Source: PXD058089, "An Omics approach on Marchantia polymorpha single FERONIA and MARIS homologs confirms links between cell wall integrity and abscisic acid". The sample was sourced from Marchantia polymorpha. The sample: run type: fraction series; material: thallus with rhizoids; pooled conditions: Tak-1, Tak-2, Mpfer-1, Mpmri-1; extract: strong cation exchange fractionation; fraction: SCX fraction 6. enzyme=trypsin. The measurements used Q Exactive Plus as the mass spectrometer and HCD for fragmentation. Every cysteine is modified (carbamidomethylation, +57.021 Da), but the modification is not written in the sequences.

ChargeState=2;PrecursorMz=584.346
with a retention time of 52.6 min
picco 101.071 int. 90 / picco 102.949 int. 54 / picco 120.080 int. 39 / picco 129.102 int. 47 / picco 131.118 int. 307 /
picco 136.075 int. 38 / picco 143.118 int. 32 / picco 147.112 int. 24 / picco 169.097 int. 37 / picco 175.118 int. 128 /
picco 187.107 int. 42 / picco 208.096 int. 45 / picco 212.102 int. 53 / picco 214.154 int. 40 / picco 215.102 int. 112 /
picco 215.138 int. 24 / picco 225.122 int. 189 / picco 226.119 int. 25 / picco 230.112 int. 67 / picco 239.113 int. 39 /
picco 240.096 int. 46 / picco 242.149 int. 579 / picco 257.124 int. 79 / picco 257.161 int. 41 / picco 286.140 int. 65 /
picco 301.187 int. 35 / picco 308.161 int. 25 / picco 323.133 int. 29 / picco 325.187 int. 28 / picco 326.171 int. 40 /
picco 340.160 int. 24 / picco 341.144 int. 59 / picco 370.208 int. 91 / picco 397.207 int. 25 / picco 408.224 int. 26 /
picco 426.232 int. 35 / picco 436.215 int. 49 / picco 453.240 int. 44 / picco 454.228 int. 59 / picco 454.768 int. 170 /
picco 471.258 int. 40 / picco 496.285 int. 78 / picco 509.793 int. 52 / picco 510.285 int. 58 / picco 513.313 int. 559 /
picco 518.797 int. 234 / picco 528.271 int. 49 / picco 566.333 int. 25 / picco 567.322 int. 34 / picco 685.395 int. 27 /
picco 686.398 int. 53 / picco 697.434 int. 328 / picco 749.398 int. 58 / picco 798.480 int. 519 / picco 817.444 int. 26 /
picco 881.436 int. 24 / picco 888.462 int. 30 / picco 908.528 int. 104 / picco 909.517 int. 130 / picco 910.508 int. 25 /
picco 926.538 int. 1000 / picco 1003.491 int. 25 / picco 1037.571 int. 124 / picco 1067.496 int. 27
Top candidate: IQQTLAPQLR (medium, 65%); else IQQTIAPQLR (very low, 35%)
These differ only by I and L, which have the same mass.
Assignments (best match):
picco 101.071 int. 90 immonium Q / picco 102.949 int. 54 ? / picco 120.080 int. 39 ? / picco 129.102 int. 47 ? / picco 131.118 int. 307 ? /
picco 136.075 int. 38 ? / picco 143.118 int. 32 ? / picco 147.112 int. 24 ? / picco 169.097 int. 37 AP internal / picco 175.118 int. 128 y1 /
picco 187.107 int. 42 ? / picco 208.096 int. 45 ? / picco 212.102 int. 53 QT-H2O internal / picco 214.154 int. 40 a2 / picco 215.102 int. 112 ? /
picco 215.138 int. 24 TL internal / picco 225.122 int. 189 b2-NH3 / picco 226.119 int. 25 PQ internal / picco 230.112 int. 67 QT internal / picco 239.113 int. 39 ? /
picco 240.096 int. 46 ? / picco 242.149 int. 579 b2 / picco 257.124 int. 79 QQ internal / picco 257.161 int. 41 ? / picco 286.140 int. 65 ? /
picco 301.187 int. 35 ? / picco 308.161 int. 25 ? / picco 323.133 int. 29 ? / picco 325.187 int. 28 ? / picco 326.171 int. 40 ? /
picco 340.160 int. 24 ? / picco 341.144 int. 59 ? / picco 370.208 int. 91 b3 / picco 397.207 int. 25 ? / picco 408.224 int. 26 ? /
picco 426.232 int. 35 ? / picco 436.215 int. 49 ? / picco 453.240 int. 44 b4-H2O / picco 454.228 int. 59 b4-NH3 / picco 454.768 int. 170 y8-H2O++ /
picco 471.258 int. 40 b4 / picco 496.285 int. 78 y4-NH3 / picco 509.793 int. 52 ? / picco 510.285 int. 58 ? / picco 513.313 int. 559 y4 /
picco 518.797 int. 234 y9-H2O++ / picco 528.271 int. 49 ? / picco 566.333 int. 25 b5-H2O / picco 567.322 int. 34 ? / picco 685.395 int. 27 ? /
picco 686.398 int. 53 ? / picco 697.434 int. 328 y6 / picco 749.398 int. 58 ? / picco 798.480 int. 519 y7 / picco 817.444 int. 26 ? /
picco 881.436 int. 24 ? / picco 888.462 int. 30 ? / picco 908.528 int. 104 y8-H2O / picco 909.517 int. 130 y8-NH3 / picco 910.508 int. 25 ? /
picco 926.538 int. 1000 y8 / picco 1003.491 int. 25 ? / picco 1037.571 int. 124 y9-NH3 / picco 1067.496 int. 27 ?